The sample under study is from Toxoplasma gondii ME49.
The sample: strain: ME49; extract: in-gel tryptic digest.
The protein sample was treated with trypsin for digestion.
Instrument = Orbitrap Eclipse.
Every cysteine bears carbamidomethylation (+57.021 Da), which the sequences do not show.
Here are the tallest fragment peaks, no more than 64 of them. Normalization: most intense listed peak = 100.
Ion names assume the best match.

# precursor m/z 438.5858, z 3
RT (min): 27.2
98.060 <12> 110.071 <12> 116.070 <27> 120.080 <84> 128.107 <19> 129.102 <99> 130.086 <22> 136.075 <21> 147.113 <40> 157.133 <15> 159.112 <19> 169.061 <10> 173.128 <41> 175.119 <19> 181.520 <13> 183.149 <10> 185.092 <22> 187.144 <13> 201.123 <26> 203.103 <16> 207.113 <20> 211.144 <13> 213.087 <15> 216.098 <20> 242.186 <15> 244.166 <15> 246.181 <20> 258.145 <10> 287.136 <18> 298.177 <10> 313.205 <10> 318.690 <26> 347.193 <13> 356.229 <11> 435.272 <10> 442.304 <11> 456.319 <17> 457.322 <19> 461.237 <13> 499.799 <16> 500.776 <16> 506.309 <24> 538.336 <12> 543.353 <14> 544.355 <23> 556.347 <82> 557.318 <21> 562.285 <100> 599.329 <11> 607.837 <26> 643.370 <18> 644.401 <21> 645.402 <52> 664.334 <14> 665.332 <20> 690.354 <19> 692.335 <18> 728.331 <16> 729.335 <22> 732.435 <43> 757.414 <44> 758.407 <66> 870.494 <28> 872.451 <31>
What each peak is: 129.10 [y1-H2O+]; 130.09 [y1-NH3+]; 147.11 [y1+]; 173.13 [a2+]; 201.12 [b2+]; 258.15 [y2-H2O+]; 287.14 [TNA internal]; 298.18 [PVT internal]; 318.69 [b6-NH3++]; 347.19 [y3+]; 356.23 [LKN internal]; 442.30 [b4+]; 461.24 [y4+]; 500.78 [y9++]; 538.34 [b5-H2O+]; 556.35 [b5+]; 557.32 [y10++]; 562.29 [y5+]; 599.33 [y11-NH3++]; 607.84 [y11++]; 758.41 [y7+]; 872.45 [y8+]
First choice: VTLKNPVTNAEK (0.99)
Elemental formula: C57H100N16O19
Backbone bonds with an ion: 9 of 11
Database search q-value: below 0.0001
Protein match: Eukaryotic peptide chain release factor subunit 1 (TGME49_304710, A0A125YSN1)
Location: 714-725
Species: Toxoplasma gondii
Neutral mass: 1312.736 Da
Stretches of unproven order: P6-V7, A10-E11
Looks chimeric with: VTDKINHALFR (3+, m/z 438.58): 175.12 [y1+]; 435.27 [y3+]; 506.31 [y4+]; 643.37 [y5+]; 757.41 [y6+]; 870.49 [y7+]